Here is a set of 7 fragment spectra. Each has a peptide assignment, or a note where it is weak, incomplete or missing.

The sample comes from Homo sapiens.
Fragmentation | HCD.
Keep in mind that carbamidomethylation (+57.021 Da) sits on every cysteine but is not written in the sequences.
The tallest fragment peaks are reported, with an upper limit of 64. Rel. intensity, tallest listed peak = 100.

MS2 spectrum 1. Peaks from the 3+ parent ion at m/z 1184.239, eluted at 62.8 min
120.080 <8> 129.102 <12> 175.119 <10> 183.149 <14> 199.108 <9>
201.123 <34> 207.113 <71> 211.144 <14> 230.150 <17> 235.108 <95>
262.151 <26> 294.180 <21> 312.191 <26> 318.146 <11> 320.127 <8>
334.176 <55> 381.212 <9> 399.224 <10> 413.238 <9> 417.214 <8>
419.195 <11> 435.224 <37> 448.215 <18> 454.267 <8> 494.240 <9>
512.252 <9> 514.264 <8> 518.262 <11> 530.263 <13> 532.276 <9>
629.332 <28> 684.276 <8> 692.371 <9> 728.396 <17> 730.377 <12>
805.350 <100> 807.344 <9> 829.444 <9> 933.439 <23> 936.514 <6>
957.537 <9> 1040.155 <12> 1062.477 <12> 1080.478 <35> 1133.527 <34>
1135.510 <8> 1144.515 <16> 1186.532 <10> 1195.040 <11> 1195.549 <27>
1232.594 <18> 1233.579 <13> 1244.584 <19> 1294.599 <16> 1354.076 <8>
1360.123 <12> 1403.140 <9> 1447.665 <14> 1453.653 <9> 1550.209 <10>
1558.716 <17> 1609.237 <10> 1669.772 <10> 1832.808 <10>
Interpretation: SFVTPLTSMVVTKPDDQEQSQVAEKPMEGESR, probability 99%
Intensity explained: 77%; Bonds covered: 15 of 31
Fragment ions:
immonium F	120.08
y1	175.12
int. PL-CO	183.15
int. TP	199.11
int. VT	201.12
a2	207.11
int. PL	211.14
int. TK	230.15
b2	235.11
y2	262.15
int. TPL-H2O	294.18
int. TPL	312.19
int. SMV	318.15
int. TSM	320.13
b3	334.18
int. PLTS	399.22
int. TPLT	413.24
b4-H2O	417.21
int. TSMV	419.20
b4	435.22
y4	448.22
b5-H2O	514.26
int. PLTSM	530.26
b5	532.28
int. PLTSMV	629.33
b7-H2O	728.40
y7	805.35
y8	933.44
y19^2+	1080.48
y10	1133.53
y20-H2O^2+	1135.51
y20^2+	1144.52
y21-NH3^2+	1186.53
y21^2+	1195.04
y21^2+ isotope	1195.55
y11	1232.59
y22^2+	1244.58
y14-NH3	1558.72

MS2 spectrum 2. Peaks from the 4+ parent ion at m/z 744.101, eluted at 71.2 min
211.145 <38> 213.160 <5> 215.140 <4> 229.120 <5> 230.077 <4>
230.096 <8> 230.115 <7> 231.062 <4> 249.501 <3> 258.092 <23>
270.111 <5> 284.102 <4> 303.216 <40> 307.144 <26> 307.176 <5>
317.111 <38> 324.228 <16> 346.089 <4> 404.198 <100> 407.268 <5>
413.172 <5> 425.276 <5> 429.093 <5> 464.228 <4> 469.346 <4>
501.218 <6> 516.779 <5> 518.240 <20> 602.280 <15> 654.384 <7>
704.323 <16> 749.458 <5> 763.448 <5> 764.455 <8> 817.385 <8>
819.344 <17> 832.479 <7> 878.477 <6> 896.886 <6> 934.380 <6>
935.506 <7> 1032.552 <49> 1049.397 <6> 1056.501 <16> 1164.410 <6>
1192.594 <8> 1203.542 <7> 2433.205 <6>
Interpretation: LVPILTQTLTKQDENDDDDDWNPCK, probability 90%
Intensity explained: 39%; Bonds covered: 9 of 24
Fragment ions:
b2	213.16
y2	307.14
int. PIL	324.23
int. DDD	346.09
y3	404.20
int. PILT	425.28
y4-NH3	501.22
y4	518.24
int. PILTQT	654.38
y5	704.32
y6	819.34
y7	934.38
y8	1049.40
y9	1164.41

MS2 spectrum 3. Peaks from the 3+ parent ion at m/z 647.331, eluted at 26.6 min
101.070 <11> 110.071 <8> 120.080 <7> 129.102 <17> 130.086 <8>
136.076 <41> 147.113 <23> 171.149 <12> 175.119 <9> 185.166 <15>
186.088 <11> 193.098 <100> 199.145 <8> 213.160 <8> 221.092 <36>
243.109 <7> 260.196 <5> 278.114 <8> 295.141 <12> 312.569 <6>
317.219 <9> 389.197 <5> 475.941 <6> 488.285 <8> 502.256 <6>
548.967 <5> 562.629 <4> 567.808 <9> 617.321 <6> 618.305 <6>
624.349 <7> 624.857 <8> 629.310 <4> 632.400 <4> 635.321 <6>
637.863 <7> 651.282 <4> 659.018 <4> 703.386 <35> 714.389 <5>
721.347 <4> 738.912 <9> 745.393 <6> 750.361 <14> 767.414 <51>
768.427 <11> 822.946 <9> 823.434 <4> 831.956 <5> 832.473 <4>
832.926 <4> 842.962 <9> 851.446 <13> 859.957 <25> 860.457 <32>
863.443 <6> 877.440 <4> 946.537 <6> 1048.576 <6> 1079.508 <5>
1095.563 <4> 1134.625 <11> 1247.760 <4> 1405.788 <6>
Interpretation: GYGQGAGTLSTDKGESLGIK at M+1, probability 90%
Intensity explained: 57%; Bonds covered: 10 of 19
Fragment ions:
immonium Q	101.07
y1-H2O	129.10
y1-NH3	130.09
immonium Y	136.08
y1	147.11
int. GQ	186.09
a2	193.10
b2	221.09
int. GQG	243.11
y2	260.20
b3	278.11
y3	317.22
y11^2+	567.81
y12^2+	624.35
y15^2+	738.91
y16^2+	767.41
y18-NH3^2+	851.45
y18^2+	859.96
y18^2+ isotope	860.46
y9	946.54

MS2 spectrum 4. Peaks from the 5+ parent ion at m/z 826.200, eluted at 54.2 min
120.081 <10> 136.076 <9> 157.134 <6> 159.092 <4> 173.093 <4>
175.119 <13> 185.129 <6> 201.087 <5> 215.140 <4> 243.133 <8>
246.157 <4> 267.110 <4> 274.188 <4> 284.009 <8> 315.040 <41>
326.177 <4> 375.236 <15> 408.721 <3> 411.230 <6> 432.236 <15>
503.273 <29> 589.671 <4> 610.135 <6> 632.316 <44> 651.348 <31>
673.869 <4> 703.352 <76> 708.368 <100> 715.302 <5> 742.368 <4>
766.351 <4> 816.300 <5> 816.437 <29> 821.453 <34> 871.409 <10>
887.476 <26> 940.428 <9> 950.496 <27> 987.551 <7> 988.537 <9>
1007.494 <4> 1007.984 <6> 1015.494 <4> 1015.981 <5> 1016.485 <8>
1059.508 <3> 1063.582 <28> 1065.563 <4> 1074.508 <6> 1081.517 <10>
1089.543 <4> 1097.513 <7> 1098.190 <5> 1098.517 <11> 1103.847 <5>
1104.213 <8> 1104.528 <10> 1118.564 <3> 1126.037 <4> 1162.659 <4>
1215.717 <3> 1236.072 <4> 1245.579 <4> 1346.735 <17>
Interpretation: WKM[+15.9949]VVWDEDGFQGRRHEFTAECPSVLELGFETVR, probability 90%
Intensity explained: 38%; Bonds covered: 10 of 33
Fragment ions:
immonium F	120.08
immonium W	159.09
y1	175.12
y2	274.19
y5^2+	326.18
y3	375.24
y7^2+	411.23
y5	651.35
y12^2+	673.87
y6	708.37
y7	821.45
y8	950.50
y9	1063.58
y10	1162.66
y12	1346.74

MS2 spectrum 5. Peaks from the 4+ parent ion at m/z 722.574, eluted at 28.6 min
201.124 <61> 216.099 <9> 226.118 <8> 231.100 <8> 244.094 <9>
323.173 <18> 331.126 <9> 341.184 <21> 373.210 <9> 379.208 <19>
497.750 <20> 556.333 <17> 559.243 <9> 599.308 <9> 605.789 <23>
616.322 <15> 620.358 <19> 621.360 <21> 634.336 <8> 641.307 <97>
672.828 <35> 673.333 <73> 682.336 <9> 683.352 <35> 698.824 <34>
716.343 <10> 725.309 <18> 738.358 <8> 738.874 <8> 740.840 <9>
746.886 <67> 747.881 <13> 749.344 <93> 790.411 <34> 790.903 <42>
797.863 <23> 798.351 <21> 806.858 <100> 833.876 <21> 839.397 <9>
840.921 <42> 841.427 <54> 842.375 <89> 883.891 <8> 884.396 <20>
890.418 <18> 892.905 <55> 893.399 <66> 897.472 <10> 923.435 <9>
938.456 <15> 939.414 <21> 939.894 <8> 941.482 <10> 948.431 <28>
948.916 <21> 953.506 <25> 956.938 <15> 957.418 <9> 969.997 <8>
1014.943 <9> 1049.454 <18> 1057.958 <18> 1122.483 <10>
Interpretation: SLLDNTESDQTADTDASESHHSTNRR, probability 90%
Intensity explained: 49%; Bonds covered: 12 of 25
Fragment ions:
b2	201.12
int. NT	216.10
int. TE	231.10
int. DQ	244.09
int. DNT	331.13
y8^2+	497.75
y10^2+	605.79
y5-NH3	616.32
y11^2+	641.31
y12^2+	698.82
y13-NH3^2+	740.84
y13^2+	749.34
y14-NH3^2+	798.35
y14^2+	806.86
y15^2+	842.38
y16-H2O^2+	883.89
y16-NH3^2+	884.40
y16^2+	892.91
y16^2+ isotope	893.40
y17^2+	956.94
b9-H2O	957.42
y19-NH3^2+	1049.45
y19^2+	1057.96
y20^2+	1122.48

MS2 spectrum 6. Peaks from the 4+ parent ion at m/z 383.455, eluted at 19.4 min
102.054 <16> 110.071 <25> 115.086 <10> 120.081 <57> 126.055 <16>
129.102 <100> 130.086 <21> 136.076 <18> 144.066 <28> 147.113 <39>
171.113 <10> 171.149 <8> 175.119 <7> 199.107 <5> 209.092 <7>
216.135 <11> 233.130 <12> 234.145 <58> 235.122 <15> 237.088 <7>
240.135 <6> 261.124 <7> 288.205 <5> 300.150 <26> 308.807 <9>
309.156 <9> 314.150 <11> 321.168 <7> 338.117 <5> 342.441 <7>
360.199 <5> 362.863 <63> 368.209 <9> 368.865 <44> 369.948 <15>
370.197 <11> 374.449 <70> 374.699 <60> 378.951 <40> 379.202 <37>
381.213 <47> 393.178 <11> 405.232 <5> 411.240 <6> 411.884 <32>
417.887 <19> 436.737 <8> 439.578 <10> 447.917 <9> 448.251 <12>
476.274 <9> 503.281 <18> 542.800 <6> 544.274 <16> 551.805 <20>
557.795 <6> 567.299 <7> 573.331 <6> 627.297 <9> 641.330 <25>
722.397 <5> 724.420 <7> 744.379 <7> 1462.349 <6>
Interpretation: [+42.0106]-EEKPHVKPYFSK, probability 99%
Intensity explained: 52%; Bonds covered: 7 of 11
Fragment ions:
immonium E	102.05
immonium H	110.07
immonium F	120.08
y1-H2O	129.10
y1-NH3	130.09
immonium Y	136.08
a1	144.07
y1	147.11
y2-H2O	216.14
int. PY-CO	233.13
y2	234.15
int. PY	261.12
y5^2+	321.17
y9^3+	368.21
p-H2O^4+	378.95
p-NH3^4+	379.20
y3	381.21
b7-H2O^2+	436.74
y8^2+	503.28
y9-H2O^2+	542.80
y4	544.27
y9^2+	551.81
y5	641.33
int. PHVKPY	722.40

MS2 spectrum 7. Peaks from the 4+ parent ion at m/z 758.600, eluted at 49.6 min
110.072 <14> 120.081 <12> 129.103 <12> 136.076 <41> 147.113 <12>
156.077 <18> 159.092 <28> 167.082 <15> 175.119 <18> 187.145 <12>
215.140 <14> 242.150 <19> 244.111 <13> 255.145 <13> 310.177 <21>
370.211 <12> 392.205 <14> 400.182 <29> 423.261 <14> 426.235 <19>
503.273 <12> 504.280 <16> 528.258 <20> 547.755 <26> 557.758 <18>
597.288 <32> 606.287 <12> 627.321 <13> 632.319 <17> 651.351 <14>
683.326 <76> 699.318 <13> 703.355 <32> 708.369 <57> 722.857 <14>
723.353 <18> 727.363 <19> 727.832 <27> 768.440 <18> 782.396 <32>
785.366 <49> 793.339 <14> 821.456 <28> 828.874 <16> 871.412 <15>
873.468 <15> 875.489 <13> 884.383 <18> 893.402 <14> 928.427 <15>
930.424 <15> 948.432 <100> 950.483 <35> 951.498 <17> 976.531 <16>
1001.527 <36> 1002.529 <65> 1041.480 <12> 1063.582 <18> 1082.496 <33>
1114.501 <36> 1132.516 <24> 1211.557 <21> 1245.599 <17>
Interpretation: [+42.0106]-KGELSDDYPSLQAMGWEGNEVGSFHVH, probability 80%; else K[+42.0106]GELSDDYPSLQAMGWEGNEVGSFHVH, probability 10%
The peaks do not settle the modification site.
Fragment ions (first sequence):
immonium H	110.07
immonium F	120.08
immonium Y	136.08
y1	156.08
immonium W	159.09
y2	255.15
y3	392.21
int. GNEV	400.18
int. PSLQ	426.24
y11^2+	606.29
y6	683.33
y12^2+	699.32
y13^2+	727.83
y7	782.40
y14^2+	793.34
y15^2+	828.87
y16-NH3^2+	884.38
y19^2+	1041.48
y10	1082.50
y20-NH3^2+	1114.50
y11	1211.56